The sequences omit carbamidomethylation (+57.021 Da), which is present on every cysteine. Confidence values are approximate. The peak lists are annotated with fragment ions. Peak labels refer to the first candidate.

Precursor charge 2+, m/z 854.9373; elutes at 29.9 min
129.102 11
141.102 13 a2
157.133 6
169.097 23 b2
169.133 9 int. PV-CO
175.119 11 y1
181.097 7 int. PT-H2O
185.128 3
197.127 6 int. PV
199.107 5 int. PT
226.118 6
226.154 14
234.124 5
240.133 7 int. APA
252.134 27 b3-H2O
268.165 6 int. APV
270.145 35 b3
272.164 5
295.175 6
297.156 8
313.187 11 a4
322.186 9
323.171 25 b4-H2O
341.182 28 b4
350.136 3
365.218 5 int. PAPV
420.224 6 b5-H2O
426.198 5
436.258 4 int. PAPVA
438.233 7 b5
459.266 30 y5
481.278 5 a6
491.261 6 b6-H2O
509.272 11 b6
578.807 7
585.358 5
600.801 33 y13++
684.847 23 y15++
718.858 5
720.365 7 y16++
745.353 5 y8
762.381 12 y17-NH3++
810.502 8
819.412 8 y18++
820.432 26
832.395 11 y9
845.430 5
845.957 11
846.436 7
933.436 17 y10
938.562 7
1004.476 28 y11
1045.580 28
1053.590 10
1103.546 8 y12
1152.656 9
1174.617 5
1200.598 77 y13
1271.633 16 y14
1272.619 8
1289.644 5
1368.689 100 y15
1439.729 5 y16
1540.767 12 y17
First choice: APTAPAPVATSNGDGGIGR, probability 0.99
Theoretical neutral mass: 1707.8540 Da
Mass error: +3.5 ppm
Organism: Frankia alni
Observed mass: 1707.860 Da
Cleavage: one end was not made by the enzyme

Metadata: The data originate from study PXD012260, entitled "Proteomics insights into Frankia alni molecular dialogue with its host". Origin (species): Frankia alni ACN14a. Sample details: strain: ACN14a. Enzyme: trypsin. The instrument was Q Exactive.